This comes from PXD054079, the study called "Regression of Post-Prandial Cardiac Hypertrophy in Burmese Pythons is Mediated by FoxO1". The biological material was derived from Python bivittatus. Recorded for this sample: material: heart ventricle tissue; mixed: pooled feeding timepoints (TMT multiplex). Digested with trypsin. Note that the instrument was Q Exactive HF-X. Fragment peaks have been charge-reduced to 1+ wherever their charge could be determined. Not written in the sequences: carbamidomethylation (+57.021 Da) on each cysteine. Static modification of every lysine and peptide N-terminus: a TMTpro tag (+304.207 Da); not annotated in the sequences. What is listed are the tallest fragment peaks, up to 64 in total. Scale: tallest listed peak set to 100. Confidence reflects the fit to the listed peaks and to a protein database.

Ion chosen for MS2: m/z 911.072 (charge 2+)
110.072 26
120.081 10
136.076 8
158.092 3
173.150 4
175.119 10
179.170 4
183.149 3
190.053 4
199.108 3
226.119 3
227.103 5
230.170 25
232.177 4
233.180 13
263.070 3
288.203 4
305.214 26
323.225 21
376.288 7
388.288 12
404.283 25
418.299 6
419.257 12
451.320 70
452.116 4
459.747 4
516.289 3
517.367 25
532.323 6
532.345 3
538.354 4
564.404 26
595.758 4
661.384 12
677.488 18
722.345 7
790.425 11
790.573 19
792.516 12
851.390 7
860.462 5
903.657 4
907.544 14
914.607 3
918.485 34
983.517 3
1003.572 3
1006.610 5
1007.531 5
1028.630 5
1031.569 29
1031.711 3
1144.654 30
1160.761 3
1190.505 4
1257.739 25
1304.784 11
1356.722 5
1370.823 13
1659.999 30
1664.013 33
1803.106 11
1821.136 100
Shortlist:
* NLEEQILLIK [firm, 99%]
Chemical formula: C71[13C]14H147N15[15N]4O23; Monoisotopic mass: 1820.1268 Da; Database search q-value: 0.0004; Species: Python bivittatus; Precursor neutral mass: 1820.129 Da; Stretches of unproven order: none
Fragment assignments:
* 305.214 = cleaved tag
* 419.257 = b1
* 451.320 = y1
* 532.345 = b2
* 564.404 = y2
* 661.384 = b3
* 677.488 = y3
* 790.425 = b4
* 790.573 = y4
* 903.657 = y5
* 918.485 = b5
* 1003.572 = a6
* 1031.569 = b6
* 1031.711 = y6
* 1144.654 = b7
* 1160.761 = y7
* 1257.739 = b8
* 1370.823 = b9
* 1821.136 = precursor